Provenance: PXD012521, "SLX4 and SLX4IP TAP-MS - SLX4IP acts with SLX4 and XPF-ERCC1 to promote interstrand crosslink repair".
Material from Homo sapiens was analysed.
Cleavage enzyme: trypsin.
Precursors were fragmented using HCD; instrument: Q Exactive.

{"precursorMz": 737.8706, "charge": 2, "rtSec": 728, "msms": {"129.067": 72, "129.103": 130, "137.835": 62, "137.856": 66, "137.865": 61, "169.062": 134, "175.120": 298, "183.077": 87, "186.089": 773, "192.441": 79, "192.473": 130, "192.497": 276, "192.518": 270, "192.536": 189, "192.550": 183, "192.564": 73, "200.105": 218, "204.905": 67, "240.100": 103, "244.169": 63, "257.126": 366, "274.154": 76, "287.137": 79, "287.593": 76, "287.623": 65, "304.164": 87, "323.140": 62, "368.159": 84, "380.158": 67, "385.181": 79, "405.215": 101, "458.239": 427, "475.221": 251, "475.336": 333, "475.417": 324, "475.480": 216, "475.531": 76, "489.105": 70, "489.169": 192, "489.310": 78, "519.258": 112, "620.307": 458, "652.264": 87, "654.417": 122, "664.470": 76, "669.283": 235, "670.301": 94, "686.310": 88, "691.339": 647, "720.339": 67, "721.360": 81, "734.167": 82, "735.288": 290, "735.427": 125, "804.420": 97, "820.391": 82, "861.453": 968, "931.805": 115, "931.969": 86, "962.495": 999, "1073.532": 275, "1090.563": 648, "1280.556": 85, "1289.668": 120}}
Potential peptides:
#1 GQAQQTGLATNTER, 99%
Mods: none
Molecular formula: C58H99N21O24
Calculated monoisotopic mass: 1473.7172 Da
Precursor mass error: +6.4 ppm
Intensity explained: 53%
Bond coverage: 12 of 13
Source protein: Protein SLX4IP (SLX4IP, Q5VYV7)
Residues: 376-389
Organism: Homo sapiens
Observed mass: 1473.727 Da
Stretches of unproven order: G1-Q2
Fragment annotation: 169.062 [b2-17], 175.120 [y1], 186.089 [b2], 200.105 [QA internal], 240.100 [b3-17], 257.126 [b3], 287.137 [y2-17], 304.164 [y2], 368.159 [b4-17], 385.181 [b4], 405.215 [y3], 519.258 [y4], 620.307 [y5], 691.339 [y6], 804.420 [y7], 861.453 [y8], 962.495 [y9], 1073.532 [y10-17], 1090.563 [y10], 1289.668 [y12]